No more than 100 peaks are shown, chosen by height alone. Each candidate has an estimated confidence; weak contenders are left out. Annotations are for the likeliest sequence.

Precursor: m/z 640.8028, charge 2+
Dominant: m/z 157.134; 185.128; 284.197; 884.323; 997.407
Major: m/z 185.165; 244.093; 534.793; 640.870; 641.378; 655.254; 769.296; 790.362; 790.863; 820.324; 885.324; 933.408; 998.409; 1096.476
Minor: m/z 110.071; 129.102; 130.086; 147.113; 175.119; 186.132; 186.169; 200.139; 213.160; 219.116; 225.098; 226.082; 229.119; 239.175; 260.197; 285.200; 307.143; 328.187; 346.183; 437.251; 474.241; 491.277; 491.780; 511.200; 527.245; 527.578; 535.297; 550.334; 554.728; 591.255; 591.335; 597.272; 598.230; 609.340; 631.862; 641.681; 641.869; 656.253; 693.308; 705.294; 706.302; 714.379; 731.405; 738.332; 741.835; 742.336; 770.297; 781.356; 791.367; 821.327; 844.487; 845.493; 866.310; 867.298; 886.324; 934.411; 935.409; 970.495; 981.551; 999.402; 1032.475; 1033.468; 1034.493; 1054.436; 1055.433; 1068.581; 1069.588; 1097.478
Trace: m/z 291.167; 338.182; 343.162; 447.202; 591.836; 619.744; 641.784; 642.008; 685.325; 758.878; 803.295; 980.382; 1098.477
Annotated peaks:
mz,ion
147.113,y1
307.143,y2
511.200,y4
598.230,y5
655.254,y6
769.296,y7
884.323,y8
997.407,y9
1096.476,y10
185.128,b2
284.197,b3
129.102,y1-H2O
130.086,y1-NH3
447.202,y4-CH4SO
591.255,y6-CH4SO
705.294,y7-CH4SO
820.324,y8-CH4SO
866.310,y8-H2O
867.298,y8-NH3
933.408,y9-CH4SO
980.382,y9-NH3
1032.475,y10-CH4SO
157.134,a2
185.165,internal-LV-CO
213.160,internal-LV
229.119,internal-ID
328.187,internal-VID
343.162,internal-IDN
186.132,b2 iso1
186.169,internal-LV-CO iso1
285.200,b3 iso1
656.253,y6 iso1
706.302,y7-CH4SO iso1
770.297,y7 iso1
821.327,y8-CH4SO iso1
885.324,y8 iso1
886.324,y8 iso2
934.411,y9-CH4SO iso1
935.409,y9-CH4SO iso2
998.409,y9 iso1
1097.478,y10 iso1
1098.477,y10 iso2
Best candidate: ALVIDNGSGM[+15.9949]C[+57.0215]K
Probability correct: 99%
Alternative assignments: none close
Calculated monoisotopic mass: 1279.5901 Da | Error: +0.8 ppm | Explained intensity: 59% | Cleavages seen: 9 of 11 | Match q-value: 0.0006 | Protein match: Actin, cytoplasmic 2 (Actg1, P63260) | Organism: Mus musculus | Peptide ends: one end was not made by the enzyme

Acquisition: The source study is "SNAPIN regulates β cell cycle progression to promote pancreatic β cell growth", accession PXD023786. The sample material stems from Mus musculus. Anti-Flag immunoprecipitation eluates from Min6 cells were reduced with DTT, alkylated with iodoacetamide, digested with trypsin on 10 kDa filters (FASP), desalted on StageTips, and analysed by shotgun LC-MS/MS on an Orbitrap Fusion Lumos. Sample details: strain: Min6; material: pancreatic beta cell line cells; treatment: anti-Flag pull-down; extract: Flag immunoprecipitation eluate. The digestion used trypsin. Instrument: Orbitrap Fusion Lumos (fragmentation by HCD).